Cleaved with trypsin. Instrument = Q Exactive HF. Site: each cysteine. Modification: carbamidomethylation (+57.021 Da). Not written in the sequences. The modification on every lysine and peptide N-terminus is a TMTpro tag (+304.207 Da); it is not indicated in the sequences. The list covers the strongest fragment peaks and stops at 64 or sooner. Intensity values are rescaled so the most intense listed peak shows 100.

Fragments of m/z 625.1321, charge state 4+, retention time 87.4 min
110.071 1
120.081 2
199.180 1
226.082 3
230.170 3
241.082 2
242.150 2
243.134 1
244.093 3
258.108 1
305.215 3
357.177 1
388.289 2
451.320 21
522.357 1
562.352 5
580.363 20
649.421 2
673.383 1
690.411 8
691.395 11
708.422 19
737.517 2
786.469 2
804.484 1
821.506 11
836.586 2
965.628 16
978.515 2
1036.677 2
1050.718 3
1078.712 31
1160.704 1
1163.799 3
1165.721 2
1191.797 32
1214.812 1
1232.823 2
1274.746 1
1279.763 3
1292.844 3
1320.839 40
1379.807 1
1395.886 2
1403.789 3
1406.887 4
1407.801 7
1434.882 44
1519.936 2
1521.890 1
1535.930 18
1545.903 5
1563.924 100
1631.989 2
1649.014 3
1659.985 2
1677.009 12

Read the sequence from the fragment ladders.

A neutral mass of 2496.499 Da follows from the precursor at m/z 625.1321 with charge 4+.

In the y series, reading runs from the C-terminus and begins at water plus a proton (19.018):
y1 451.320: +432.302 = K(+304.21)
y2 580.363: +129.043 = E
y3 708.422: +128.059 = Q
y4 821.506: +113.084 = L/I
What is left from the last y ion to MH+: 1676.00 = an unread stretch

The b-ion series, read from the N-terminus, with a start of 1.007 (one proton):
b1 737.517: +736.510 = K(+304.21) with the terminal +304.21
b2 836.586: +99.069 = V
b3 965.628: +129.042 = E
b4 1078.712: +113.084 = L/I
b5 1191.797: +113.085 = L/I
b6 1320.839: +129.042 = E
b7 1434.882: +114.043 = N
b8 1563.924: +129.042 = E
b9 1677.009: +113.085 = L/I

matched_peptide = KVEILENEIIQEK; calculated_mass = 2496.498 Da. The ladders do not distinguish L from I.

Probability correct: 0.99
Fragment assignments: 226.082 EN-H2O internal, 242.150 IQ internal, 243.134 EI internal, 244.093 EN internal, 258.108 QE internal, 305.215 cleaved tag, 357.177 LEN internal, 451.320 y(1), 562.352 y(2)-H2O, 580.363 y(2), 690.411 y(3)-H2O, 691.395 y(3)-NH3, 708.422 y(3), 737.517 b(1), 804.484 y(4)-NH3, 821.506 y(4), 836.586 b(2), 965.628 b(3), 1050.718 a(4), 1078.712 b(4), 1163.799 a(5), 1191.797 b(5), 1292.844 a(6), 1320.839 b(6), 1406.887 a(7), 1434.882 b(7), 1535.930 a(8), 1545.903 b(8)-H2O, 1563.924 b(8), 1649.014 a(9), 1659.985 b(9)-NH3, 1677.009 b(9)